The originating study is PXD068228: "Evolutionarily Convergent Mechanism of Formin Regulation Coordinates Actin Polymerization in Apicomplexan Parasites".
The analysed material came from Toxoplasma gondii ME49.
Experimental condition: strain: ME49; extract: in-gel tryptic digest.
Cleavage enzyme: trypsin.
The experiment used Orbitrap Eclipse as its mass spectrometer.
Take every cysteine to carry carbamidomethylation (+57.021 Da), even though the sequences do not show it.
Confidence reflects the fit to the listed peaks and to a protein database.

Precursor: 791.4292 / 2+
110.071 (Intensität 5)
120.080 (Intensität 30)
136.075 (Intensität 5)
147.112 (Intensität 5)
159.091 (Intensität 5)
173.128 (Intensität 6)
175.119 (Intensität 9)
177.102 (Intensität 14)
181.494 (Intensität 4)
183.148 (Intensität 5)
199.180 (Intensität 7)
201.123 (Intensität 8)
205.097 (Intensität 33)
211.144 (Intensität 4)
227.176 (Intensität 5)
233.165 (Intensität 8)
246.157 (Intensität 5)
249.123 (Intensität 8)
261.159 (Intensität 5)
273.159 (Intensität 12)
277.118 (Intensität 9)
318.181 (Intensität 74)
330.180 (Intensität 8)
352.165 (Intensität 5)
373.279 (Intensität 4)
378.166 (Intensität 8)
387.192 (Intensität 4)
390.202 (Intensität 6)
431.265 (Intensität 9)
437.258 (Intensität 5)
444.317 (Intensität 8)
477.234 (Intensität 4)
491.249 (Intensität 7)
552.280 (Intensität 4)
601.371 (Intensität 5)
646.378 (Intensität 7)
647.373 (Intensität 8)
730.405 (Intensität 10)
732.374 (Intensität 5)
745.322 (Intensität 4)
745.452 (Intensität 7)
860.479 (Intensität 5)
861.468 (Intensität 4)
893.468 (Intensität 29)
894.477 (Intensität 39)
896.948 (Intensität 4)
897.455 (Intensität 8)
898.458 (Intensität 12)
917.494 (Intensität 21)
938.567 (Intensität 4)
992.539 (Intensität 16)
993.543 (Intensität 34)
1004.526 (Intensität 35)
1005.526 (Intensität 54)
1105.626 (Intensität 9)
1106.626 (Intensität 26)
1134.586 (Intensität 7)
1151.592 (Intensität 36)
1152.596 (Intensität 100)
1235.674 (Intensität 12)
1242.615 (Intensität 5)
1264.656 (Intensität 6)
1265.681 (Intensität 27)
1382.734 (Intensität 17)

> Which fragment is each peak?
| m/z | ion |
|---|---|
| 147.11 | y1 +K |
| 373.28 | y3 +LL |
| 444.32 | y4 +A |
| 646.38 | y6 +SD |
| 745.45 | y7 +V |
| 860.48 | y8 +D |
| 917.49 | y9 +G |
| 1004.53 | y10 +S |
| 1151.59 | y11 +F |
| 205.10 | b2 +GF |
| 318.18 | b3 +L |
| 431.27 | b4 +I |
| 177.10 | a2 |
| 120.08 | imm(F) |

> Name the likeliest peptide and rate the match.
GFLIFSGDVSDALLK
Conf.: 99%

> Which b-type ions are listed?
b2, b3 and b4.